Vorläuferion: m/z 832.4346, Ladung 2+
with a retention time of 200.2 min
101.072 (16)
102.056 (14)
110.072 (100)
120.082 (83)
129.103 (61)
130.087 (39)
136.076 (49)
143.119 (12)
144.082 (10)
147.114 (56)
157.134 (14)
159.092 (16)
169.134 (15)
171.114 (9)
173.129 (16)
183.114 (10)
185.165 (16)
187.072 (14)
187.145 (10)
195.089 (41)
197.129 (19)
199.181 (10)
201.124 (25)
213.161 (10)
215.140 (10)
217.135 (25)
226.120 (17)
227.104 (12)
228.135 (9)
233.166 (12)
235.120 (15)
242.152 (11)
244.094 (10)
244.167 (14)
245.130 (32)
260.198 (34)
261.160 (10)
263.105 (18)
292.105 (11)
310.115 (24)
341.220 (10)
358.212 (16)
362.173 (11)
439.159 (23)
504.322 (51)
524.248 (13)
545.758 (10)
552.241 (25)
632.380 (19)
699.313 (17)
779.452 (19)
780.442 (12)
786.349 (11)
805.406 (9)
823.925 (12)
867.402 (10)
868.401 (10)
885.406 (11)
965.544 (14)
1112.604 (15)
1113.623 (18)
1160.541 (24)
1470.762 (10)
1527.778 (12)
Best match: HGDELFSVFGAPFLK 0.99
Calculated monoisotopic mass: 1662.8406 Da; Mass error: +8.4 ppm; Explained intensity: 65%; Bond coverage: 11 of 14; From protein: Liver carboxylesterase 1 (CES1, P23141); Protein positions: 468-482; Protein's organism: Homo sapiens; Residues the ladder does not order: H1-G2, G10-A11, P12-F13
Peaks accounted for: 102.056 [immonium E]; 110.072 [immonium H]; 120.082 [immonium F]; 129.103 [y_1-H2O]; 130.087 [y_1-NH3]; 147.114 [y_1]; 195.089 [b_2]; 217.135 [internal-PF-CO]; 226.120 [internal-GAP]; 233.166 [internal-LF-CO]; 245.130 [internal-PF]; 260.198 [y_2]; 261.160 [internal-LF]; 292.105 [b_3-H2O]; 310.115 [b_3]; 358.212 [internal-PFL]; 439.159 [b_4]; 504.322 [y_4]; 524.248 [a_5]; 552.241 [b_5]; 632.380 [y_6]; 699.313 [b_6]; 779.452 [y_7]; 786.349 [b_7]; 823.925 [parent-NH3^2+]; 867.402 [b_8-H2O]; 868.401 [b_8-H2O isotope]; 885.406 [b_8]; 965.544 [y_9]; 1112.604 [y_10]; 1160.541 [b_11]

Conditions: Sample from Homo sapiens. The sample: method: Q Exactive, LC-MS/MS. The method of fragmentation was HCD.